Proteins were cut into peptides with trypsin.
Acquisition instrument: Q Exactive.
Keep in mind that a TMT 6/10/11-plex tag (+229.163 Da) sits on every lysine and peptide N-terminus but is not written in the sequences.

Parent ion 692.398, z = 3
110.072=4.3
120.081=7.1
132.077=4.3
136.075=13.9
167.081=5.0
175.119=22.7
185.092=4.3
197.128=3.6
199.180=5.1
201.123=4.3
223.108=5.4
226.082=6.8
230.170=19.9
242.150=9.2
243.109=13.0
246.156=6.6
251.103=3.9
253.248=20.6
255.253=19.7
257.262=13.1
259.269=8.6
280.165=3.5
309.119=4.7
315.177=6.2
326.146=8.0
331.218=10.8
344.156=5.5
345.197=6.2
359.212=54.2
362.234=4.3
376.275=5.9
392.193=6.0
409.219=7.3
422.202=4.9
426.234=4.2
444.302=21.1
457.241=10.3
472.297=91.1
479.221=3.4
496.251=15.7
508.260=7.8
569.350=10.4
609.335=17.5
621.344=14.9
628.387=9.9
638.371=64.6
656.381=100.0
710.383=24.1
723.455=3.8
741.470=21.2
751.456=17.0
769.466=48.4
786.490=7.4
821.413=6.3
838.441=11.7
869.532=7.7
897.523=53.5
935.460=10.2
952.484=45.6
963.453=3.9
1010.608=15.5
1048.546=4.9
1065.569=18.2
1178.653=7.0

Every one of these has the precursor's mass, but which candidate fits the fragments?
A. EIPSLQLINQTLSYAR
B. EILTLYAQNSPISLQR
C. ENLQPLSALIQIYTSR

A, peptide EIPSLQLINQTLSYAR.

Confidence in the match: very high, 99%
What each peak is:
y1 +R	175.119
y2 +A	246.156
y3 +Y	409.219
y4 +S	496.251
y5 +L	609.335
y6 +T	710.383
y7 +Q	838.441
y8 +N	952.484
y9 +I	1065.569
y10 +L	1178.653
b1 +E	359.212
b2 +I	472.297
b3 +P	569.350
b4 +S	656.381
b5 +L	769.466
b6 +Q	897.523
b7 +L	1010.608
y3-NH3	392.193
y4-NH3	479.221
y7-NH3	821.413
y8-NH3	935.460
y9-NH3	1048.546
b4-H2O	638.371
b5-H2O	751.456
a1	331.218
a2	444.302
a4	628.387
a5	741.470
a6	869.532
int. PS-H2O	167.081
int. PS	185.092
int. SL	201.123
int. SY-CO	223.108
int. LQ	242.150
int. NQ	243.109
int. SY	251.103
int. NQT-H2O	326.146
int. NQT	344.156
int. PSLQ	426.234
int. INQT	457.241
immonium Y	136.075
tag ion	230.170